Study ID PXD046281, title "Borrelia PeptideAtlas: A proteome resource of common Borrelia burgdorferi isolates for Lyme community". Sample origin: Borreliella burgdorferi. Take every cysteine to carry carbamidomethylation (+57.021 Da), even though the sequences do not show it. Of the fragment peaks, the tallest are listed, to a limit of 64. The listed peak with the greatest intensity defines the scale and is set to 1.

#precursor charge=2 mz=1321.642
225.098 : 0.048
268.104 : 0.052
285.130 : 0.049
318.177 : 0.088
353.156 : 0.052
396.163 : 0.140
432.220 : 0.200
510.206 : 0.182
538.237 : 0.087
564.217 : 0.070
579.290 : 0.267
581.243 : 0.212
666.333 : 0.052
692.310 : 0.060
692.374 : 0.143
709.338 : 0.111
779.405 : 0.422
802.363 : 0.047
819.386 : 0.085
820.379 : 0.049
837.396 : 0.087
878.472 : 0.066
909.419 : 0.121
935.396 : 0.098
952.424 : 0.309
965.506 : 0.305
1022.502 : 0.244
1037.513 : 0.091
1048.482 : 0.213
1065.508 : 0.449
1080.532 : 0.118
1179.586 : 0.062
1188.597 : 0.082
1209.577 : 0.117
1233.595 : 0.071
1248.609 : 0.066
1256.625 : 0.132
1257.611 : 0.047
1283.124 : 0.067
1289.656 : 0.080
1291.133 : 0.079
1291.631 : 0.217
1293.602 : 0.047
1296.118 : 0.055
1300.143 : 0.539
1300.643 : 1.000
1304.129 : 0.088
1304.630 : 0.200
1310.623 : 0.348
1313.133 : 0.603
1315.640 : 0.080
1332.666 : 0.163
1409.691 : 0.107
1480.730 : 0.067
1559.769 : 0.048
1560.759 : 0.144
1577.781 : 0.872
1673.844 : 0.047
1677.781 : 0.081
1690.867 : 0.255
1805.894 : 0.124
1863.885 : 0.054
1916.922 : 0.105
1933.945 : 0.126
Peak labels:
1577.781 → y15
1313.133 → prec-NH3 2+
1065.508 → b9
779.405 → y7
1310.623 → y12
952.424 → b8
965.506 → y9
579.290 → y5
1690.867 → y16
1022.502 → y19-H2O 2+
1048.482 → b9-NH3
581.243 → b5
432.220 → y4
510.206 → b4
1332.666 → b12
1560.759 → y15-NH3
692.374 → y6
1933.945 → y18
1805.894 → y17
1080.532 → y10
1209.577 → y11
709.338 → b6
1409.691 → y13
1916.922 → y18-NH3
935.396 → b8-NH3
1037.513 → a9
318.177 → y3
837.396 → b7
819.386 → b7-H2O
1188.597 → y22 2+
1677.781 → b15
1315.640 → b12-NH3
1233.595 → b11
564.217 → b5-NH3
1480.730 → y14
1248.609 → b23 2+
878.472 → y8
1179.586 → y22-H2O 2+
692.310 → b6-NH3
1863.885 → b17
820.379 → b7-H2O M+1
1559.769 → y15-H2O
1673.844 → y16-NH3
1293.602 → y12-NH3
Top candidate: [Acetyl]-SHQ[Deamidated]NAKQDLPAVTEDSVSLFNGNK
P(correct): 0.85
Other contenders: [Acetyl]-SHQN[Deamidated]AKQDLPAVTEDSVSLFNGNK (prob. 0.10)
Modifications: acetylation on the N-terminus and deamidation on Q3
Molecular formula: C112H176N32O42
Calculated monoisotopic mass: 2641.2620 Da
Share of listed intensity explained: 70%